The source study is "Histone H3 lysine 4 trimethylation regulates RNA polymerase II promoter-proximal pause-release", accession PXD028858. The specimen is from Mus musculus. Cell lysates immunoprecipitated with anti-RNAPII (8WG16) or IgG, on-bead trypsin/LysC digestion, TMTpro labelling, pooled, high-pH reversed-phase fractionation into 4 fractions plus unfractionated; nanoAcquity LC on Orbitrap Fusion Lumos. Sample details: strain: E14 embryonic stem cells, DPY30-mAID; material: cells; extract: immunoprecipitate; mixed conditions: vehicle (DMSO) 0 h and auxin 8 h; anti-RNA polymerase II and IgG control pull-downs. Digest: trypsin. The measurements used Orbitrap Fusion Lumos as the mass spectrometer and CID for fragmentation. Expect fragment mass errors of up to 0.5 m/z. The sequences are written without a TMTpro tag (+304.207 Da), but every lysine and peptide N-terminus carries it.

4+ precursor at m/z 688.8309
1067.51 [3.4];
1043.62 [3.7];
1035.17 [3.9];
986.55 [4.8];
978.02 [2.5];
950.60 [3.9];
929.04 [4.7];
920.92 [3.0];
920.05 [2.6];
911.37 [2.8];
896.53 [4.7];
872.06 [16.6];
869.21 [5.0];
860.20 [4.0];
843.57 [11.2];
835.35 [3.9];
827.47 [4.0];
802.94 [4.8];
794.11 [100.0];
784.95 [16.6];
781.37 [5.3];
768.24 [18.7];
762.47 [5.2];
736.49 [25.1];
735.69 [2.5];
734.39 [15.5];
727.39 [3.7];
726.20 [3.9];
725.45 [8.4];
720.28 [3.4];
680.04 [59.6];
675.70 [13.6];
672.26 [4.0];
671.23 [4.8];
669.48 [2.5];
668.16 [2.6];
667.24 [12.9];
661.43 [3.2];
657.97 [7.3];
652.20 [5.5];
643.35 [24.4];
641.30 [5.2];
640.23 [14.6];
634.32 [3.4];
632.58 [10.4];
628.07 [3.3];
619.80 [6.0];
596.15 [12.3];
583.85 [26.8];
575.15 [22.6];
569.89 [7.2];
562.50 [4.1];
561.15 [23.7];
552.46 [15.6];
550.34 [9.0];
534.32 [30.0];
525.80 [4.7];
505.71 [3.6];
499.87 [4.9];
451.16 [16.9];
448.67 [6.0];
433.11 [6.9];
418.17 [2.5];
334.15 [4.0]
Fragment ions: nothing assigned
Potential peptides: no confident match
Precursor neutral mass: 2751.294 Da